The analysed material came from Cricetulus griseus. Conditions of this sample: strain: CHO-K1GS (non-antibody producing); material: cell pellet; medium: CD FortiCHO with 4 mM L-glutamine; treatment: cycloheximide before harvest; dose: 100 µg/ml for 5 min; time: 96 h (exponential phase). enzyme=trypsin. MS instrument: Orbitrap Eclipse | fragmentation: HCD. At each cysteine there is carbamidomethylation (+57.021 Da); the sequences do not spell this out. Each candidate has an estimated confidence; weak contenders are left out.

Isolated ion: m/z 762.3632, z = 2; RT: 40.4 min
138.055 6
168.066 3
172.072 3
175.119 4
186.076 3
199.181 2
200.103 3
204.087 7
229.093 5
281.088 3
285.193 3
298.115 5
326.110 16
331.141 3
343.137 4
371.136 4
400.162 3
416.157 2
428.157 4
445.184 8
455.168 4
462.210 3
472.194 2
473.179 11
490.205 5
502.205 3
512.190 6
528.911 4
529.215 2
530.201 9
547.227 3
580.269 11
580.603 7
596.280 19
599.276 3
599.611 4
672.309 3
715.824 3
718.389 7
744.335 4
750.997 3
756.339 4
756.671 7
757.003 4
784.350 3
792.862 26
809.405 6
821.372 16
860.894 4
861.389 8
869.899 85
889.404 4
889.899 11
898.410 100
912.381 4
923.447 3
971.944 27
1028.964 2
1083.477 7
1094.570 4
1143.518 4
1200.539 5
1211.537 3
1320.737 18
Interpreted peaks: [(809.405, "y7"), (923.447, "y8 +N"), (1083.477, "y9 +C"), (1211.537, "y10 +Q"), (200.103, "b3 +AGA")]
Match: AGALQCNPSDVYTK, 90%
Modified residues: only the fixed ones
Monoisotopic mass: 1522.7086 Da
Precursor error: +2.1 ppm
Explained intensity: 4%
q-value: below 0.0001
Species: Cricetulus griseus
Neutral mass: 1522.712 Da
Residues the ladder does not order: A1-A3, P8-K14